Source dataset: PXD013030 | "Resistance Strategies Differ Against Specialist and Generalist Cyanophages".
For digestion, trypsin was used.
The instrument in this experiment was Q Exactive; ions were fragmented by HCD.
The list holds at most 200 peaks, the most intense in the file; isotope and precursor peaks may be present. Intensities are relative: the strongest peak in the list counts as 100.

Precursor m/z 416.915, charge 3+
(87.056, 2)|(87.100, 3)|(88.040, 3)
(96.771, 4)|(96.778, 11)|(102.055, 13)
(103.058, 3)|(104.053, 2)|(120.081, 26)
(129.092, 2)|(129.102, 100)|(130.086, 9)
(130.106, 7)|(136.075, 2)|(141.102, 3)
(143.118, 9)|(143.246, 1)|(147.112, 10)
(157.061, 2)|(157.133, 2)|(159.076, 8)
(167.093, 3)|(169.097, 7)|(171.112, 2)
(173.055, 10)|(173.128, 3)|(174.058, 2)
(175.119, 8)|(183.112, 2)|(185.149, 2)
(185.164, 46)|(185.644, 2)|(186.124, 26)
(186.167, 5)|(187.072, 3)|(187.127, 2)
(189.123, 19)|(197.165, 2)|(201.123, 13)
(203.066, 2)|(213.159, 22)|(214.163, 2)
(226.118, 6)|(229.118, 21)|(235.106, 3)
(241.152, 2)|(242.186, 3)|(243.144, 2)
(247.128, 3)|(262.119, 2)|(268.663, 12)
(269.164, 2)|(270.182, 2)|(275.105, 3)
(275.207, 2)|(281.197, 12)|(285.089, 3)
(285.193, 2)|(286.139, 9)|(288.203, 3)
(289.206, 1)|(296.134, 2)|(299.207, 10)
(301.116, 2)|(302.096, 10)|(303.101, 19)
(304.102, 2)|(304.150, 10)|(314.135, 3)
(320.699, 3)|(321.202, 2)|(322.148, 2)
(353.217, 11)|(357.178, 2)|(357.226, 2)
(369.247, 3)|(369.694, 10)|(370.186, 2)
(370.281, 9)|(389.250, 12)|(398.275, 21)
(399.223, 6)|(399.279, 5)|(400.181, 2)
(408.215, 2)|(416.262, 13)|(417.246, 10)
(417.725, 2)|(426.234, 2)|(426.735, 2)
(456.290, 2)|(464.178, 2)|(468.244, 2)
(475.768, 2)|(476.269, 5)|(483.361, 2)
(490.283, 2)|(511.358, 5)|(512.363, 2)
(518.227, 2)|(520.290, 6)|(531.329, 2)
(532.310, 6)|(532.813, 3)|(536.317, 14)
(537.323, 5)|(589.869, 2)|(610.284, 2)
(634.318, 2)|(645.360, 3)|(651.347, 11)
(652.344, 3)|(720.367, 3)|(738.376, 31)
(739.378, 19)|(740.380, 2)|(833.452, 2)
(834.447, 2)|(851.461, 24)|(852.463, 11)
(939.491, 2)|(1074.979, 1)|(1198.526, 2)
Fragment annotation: 147.112 y1, 275.207 y2, 389.250 y3, 536.317 y4, 268.663 y4²⁺, 651.347 y5, 738.376 y6, 369.694 y6²⁺, 851.461 y7, 426.234 y7²⁺, 475.768 y8²⁺, 532.310 y9²⁺, 186.124 b2, 299.207 b3, 398.275 b4, 511.358 b5, 129.102 y1-H2O, 130.086 y1-NH3, 634.318 y5-NH3, 720.367 y6-H2O, 833.452 y7-H2O, 169.097 b2-NH3, 281.197 b3-H2O, 141.102 b3-H2O²⁺, 370.281 a4, 483.361 a5, 464.178 int SDFN, 87.056 immonium N, 88.040 immonium D, 120.081 immonium F, 130.106 y1-H2O isotope, 187.127 b2 isotope, 269.164 y4²⁺ isotope, 399.279 b4 isotope, 426.735 y7²⁺ isotope, 512.363 b5 isotope, 532.813 y9²⁺ isotope, 537.323 y4 isotope, 739.378 y6 isotope, 740.380 y6 2nd isotope, 852.463 y7 isotope
Possible identities:
#1 GKLVLSDFNKK | almost certain
Mods: none
Molecular formula: C57H97N15O16
Calculated monoisotopic mass: 1247.7238 Da
Backbone bonds with an ion: 9 of 10
Neutral mass: 1247.723 Da